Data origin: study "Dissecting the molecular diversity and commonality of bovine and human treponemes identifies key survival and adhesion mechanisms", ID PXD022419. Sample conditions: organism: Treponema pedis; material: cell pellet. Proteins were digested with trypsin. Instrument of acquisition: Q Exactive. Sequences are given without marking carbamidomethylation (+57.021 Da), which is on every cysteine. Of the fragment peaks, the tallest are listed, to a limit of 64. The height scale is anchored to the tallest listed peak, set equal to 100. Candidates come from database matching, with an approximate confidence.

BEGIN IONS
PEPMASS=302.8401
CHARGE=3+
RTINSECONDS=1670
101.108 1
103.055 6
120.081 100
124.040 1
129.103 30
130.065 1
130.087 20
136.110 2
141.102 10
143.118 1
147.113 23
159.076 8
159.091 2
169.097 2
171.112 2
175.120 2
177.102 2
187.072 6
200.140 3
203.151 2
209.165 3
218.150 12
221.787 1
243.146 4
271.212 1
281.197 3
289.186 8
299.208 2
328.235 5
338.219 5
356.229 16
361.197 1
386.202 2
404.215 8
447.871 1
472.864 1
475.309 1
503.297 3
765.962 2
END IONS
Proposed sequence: KGIGFDAAK
Match confidence: 99%
Mods: none
Molecular formula: C41H67N11O12
Monoisotopic mass: 905.4971 Da
Matched intensity: 91%
Observed mass: 905.498 Da
Residues whose order the peaks leave open: K1-G2
Matched peaks: 147.113 = y1 +K | 218.150 = y2 +A | 289.186 = y3 +A | 404.215 = y4 +D | 361.197 = y7^2 +IGF | 299.208 = b3 +KGI | 356.229 = b4 +G | 503.297 = b5 +F | 129.103 = y1-18 | 130.087 = y1-17 | 200.140 = y2-18 | 386.202 = y4-18 | 169.097 = b2-17 | 281.197 = b3-18 | 141.102 = b3-18^2 | 338.219 = b4-18 | 243.146 = b5-18^2 | 101.108 = a1 | 271.212 = a3 | 328.235 = a4 | 143.118 = int GI-28 | 159.076 = int DA-28 | 171.112 = int GI | 187.072 = int DA | 120.081 = Imm-F